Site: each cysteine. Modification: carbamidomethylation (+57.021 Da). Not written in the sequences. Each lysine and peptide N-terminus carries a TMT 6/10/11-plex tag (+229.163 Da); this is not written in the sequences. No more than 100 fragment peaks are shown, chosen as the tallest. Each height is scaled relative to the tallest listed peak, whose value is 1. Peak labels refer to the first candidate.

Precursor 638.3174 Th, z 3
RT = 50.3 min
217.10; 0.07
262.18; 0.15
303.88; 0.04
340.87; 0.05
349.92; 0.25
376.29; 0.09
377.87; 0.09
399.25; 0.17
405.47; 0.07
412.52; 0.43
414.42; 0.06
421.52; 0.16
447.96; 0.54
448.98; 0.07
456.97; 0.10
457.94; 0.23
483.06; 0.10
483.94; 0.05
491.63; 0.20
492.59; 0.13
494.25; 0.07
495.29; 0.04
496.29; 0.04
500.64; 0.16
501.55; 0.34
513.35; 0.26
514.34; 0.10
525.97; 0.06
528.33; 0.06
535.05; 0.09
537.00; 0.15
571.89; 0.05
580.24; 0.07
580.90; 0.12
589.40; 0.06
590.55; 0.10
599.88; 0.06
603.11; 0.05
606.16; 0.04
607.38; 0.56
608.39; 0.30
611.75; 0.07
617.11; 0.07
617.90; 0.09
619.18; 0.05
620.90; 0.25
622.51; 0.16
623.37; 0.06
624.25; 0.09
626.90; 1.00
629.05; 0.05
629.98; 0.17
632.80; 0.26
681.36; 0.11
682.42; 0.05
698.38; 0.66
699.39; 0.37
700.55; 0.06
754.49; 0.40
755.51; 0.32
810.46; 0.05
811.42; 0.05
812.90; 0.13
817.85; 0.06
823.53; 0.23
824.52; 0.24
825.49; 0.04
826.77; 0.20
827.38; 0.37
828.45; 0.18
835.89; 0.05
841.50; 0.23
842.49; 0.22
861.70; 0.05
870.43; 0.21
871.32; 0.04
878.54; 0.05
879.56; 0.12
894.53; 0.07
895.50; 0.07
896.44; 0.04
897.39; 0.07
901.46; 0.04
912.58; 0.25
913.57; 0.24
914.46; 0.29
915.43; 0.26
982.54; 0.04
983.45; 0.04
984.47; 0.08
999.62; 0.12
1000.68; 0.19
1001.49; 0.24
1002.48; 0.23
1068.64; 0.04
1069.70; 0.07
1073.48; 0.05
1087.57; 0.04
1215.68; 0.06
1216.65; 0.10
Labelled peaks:
262.18 y2
349.92 y6²⁺
399.25 y3
414.42 y7²⁺
457.94 y8²⁺
494.25 b2
501.55 y9²⁺
513.35 y4
514.34 y4+i
535.05 b8-H2O²⁺
537.00 y10²⁺
580.24 y11²⁺
589.40 b3-H2O
607.38 b3
681.36 y6-NH3
682.42 y6-NH3+i
698.38 y6
699.39 y6+i
754.49 b4
823.53 b5-H2O
826.77 b13²⁺
827.38 y7
828.45 y7+i
841.50 b5
894.53 b6-H2O
897.39 y8-NH3
912.58 b6
914.46 y8
984.47 y9-NH3
999.62 b7
1001.49 y9
1068.64 b8-H2O
1215.68 b9
ID: YTLFSASSEGQNHSR (prob. 99%)
Modified residues: only the fixed ones
Chemical formula: C79[13C]4H126N23[15N]O28
Monoisotopic mass: 1911.9278 Da
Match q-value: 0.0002
Protein's organism: Homo sapiens
Observed mass: 1911.930 Da
Stretches of unproven order: Y1-T2, G10-Q11, S14-R15

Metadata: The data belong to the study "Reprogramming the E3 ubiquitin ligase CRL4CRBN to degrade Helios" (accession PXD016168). Sampled organism(s): Homo sapiens. Conditions of this sample: run type: fraction series; strain: Jurkat; material: cells; health: T-cell acute lymphoblastic leukemia cell line; time: 4 hours; tmt channels: vehicle (DMSO) x3, ALV1 1 µM, ALV2 1 µM; fraction: 23. Enzyme used for proteolysis: trypsin. Instrument = Orbitrap Fusion Lumos; fragmentation = CID. The fragment scans are low resolution (about ±0.5 m/z).